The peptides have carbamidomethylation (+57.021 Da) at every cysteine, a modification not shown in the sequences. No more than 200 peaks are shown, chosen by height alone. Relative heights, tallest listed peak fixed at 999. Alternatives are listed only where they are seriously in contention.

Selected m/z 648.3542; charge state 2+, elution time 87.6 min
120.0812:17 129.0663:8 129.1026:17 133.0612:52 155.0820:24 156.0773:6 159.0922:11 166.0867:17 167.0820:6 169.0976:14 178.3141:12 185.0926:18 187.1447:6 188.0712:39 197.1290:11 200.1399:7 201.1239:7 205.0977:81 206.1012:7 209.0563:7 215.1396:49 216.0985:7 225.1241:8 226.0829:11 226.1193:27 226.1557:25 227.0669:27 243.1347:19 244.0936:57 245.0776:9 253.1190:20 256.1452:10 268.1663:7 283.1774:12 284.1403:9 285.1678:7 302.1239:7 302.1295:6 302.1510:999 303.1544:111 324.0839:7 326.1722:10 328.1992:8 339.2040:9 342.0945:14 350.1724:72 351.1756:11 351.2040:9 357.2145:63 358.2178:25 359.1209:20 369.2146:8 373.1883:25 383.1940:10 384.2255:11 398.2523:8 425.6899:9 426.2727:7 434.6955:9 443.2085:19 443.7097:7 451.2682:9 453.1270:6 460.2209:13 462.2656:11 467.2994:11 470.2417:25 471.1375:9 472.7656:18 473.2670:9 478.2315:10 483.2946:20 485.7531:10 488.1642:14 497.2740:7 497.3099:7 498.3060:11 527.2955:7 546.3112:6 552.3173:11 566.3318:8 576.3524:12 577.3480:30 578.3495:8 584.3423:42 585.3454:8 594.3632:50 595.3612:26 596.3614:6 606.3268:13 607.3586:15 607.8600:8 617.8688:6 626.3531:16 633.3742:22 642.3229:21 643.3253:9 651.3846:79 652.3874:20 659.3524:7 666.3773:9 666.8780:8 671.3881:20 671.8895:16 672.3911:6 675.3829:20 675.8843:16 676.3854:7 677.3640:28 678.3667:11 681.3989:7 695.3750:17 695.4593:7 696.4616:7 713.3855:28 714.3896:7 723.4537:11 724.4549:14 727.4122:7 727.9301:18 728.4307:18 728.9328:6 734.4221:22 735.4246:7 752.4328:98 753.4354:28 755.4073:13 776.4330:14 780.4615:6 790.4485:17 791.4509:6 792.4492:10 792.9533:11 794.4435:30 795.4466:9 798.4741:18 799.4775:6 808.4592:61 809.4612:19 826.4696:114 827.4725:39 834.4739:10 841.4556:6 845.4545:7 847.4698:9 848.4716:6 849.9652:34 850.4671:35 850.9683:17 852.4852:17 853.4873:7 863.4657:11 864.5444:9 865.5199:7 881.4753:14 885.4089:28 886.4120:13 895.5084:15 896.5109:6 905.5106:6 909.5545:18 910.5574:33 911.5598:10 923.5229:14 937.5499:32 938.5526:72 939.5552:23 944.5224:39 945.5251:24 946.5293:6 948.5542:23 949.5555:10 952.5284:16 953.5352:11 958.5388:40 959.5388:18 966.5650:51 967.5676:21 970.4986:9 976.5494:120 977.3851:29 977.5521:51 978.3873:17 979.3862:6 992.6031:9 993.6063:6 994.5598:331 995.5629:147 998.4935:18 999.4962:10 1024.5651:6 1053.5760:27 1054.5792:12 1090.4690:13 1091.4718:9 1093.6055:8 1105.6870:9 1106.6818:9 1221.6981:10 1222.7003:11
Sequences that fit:
1. ELTGPKSLPAPW | 99%
PTMs: none
Elemental formula: C61H94N14O17
Theoretical neutral mass: 1294.6921 Da
Precursor mass error: +1.3 ppm
Backbone bonds with an ion: 9 of 11
Protein: Alpha-1B-glycoprotein (A1BG, P04217)
Taxon: Homo sapiens
Observed mass: 1294.694 Da
Order taken from the database: E1-L2, P5-K6
Fragment annotation: [(302.1510, "y2"), (994.5598, "b10"), (995.5629, "b10 isotope"), (976.5494, "b10-H2O"), (826.4696, "b8"), (303.1544, "y2 isotope"), (205.0977, "y1"), (808.4592, "b8-H2O"), (977.5521, "b10-H2O isotope"), (966.5650, "a10"), (594.3632, "internal-PKSLPA"), (215.1396, "a2"), (827.4725, "b8 isotope"), (713.3855, "b7"), (1053.5760, "y10"), (595.3612, "internal-PKSLPA isotope"), (373.1883, "y3"), (470.2417, "y4"), (226.1557, "internal-PK"), (155.0820, "internal-GP"), (967.5676, "a10 isotope"), (243.1347, "b2"), (809.4612, "b8-H2O isotope"), (798.4741, "a8"), (695.3750, "b7-H2O"), (952.5284, "y9"), (626.3531, "b6"), (895.5084, "y8"), (923.5229, "b9"), (169.0976, "internal-PA"), (1054.5792, "y10 isotope"), (283.1774, "internal-GPK"), (462.2656, "b9^2+"), (384.2255, "internal-TGPK"), (159.0922, "imm W"), (953.5352, "y9 isotope"), (383.1940, "b4-H2O"), (326.1722, "b3-H2O"), (284.1403, "y2-H2O"), (225.1241, "b2-H2O"), (369.2146, "internal-LTGP"), (206.1012, "y1 isotope"), (527.2955, "y10^2+"), (714.3896, "b7 isotope"), (201.1239, "internal-SL"), (426.2727, "internal-PKSL"), (799.4775, "a8 isotope"), (896.5109, "y8 isotope"), (546.3112, "b11^2+"), (905.5106, "b9-H2O"), (596.3614, "internal-PKSLPA 2nd isotope")]

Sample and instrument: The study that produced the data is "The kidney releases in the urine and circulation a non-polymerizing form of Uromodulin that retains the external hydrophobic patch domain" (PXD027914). Organism(s): Homo sapiens. Sample details: method: Orbitrap Fusion Lumos, chymotrypsin digest, EThcD. Protein cleavage by chymotrypsin. Which fragmentation method? HCD.